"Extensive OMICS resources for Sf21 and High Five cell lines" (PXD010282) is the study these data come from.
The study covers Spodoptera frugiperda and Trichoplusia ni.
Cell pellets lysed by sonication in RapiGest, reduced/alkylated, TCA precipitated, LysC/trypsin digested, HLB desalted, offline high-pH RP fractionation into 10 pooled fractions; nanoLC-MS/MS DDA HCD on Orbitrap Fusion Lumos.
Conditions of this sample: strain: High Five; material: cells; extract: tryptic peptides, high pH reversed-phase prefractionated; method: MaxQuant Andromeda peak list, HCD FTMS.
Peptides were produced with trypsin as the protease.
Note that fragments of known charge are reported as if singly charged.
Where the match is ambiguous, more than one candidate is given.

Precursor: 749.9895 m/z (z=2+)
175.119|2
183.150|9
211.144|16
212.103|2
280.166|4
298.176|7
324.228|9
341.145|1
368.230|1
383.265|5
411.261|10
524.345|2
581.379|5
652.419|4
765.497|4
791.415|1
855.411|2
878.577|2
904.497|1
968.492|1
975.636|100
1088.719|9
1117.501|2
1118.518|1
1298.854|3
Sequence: ISPIIPIIAPVPIR 99%
PTMs: none; Precursor error: -0.1 ppm; Explained intensity: 94%; Cleavages seen: 9 of 13; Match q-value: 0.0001; Measured neutral mass: 1497.964 Da; Stretches of unproven order: I1-S2, P10-I13
Ions assigned: 175.119 [y1]; 183.150 [internal-PI-CO]; 211.144 [internal-PI]; 280.166 [b3-H2O]; 298.176 [b3]; 324.228 [internal-PII]; 368.230 [y3-NH3]; 383.265 [a4]; 411.261 [b4]; 524.345 [b5]; 581.379 [y5]; 652.419 [y6]; 765.497 [y7]; 878.577 [y8]; 975.636 [y9]; 1088.719 [y10]; 1298.854 [y12]